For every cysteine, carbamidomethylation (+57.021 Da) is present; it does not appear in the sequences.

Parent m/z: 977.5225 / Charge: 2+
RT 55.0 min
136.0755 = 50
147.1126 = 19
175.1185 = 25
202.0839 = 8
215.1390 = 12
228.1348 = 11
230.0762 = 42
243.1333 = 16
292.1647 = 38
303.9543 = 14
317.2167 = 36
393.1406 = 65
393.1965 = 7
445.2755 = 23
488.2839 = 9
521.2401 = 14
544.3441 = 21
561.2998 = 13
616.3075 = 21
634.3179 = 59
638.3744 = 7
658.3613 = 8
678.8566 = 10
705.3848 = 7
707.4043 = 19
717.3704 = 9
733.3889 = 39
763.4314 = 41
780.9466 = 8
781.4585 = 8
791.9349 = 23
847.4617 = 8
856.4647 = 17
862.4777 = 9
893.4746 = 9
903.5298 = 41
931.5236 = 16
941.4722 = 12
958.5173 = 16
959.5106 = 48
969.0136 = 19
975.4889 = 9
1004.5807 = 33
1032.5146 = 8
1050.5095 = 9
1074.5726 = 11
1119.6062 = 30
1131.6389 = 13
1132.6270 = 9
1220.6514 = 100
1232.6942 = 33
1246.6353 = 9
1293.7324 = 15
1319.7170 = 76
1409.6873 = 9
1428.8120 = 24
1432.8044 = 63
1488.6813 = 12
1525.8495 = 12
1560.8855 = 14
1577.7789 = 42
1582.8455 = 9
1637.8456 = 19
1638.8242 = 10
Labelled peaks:
y1 +K 147.1126
y3 +GL 317.2167
y8 931.5236
y10 +TV 1131.6389
y11 +T 1232.6942
y13 +PV 1428.8120
y14 +P 1525.8495
y14(2+) 763.4314
y15(2+) +G 791.9349
y16(2+) +E 856.4647
b2 +LE 243.1333
b15 1637.8456
y16-18(2+) 847.4617
a2 215.1390
p-17(2+) 969.0136
Proposed peptide: LEEGPPVTTVLTREDGLK (0.90)
Explained intensity: 21%; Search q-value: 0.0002; Measured neutral mass: 1953.030 Da
Probable second peptide in the scan: NDYKLVTDTPVYVQAVK, charge 2, m/z 977.02; its peaks: b2 230.0762, b3 393.1406, y4 445.2755, y5 544.3441, b5 634.3179, y6 707.4043, b6 733.3889, y8 903.5298, y9 1004.5807, b9 1050.5095, y10 1119.6062, y11 1220.6514, b11 1246.6353, y12 1319.7170, b12 1409.6873, y13 1432.8044

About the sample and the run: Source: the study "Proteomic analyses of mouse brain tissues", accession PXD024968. This one is from Mus musculus. Digestion was done with trypsin. The peptide ions were fragmented by HCD; the mass spectrometer was Q Exactive HF.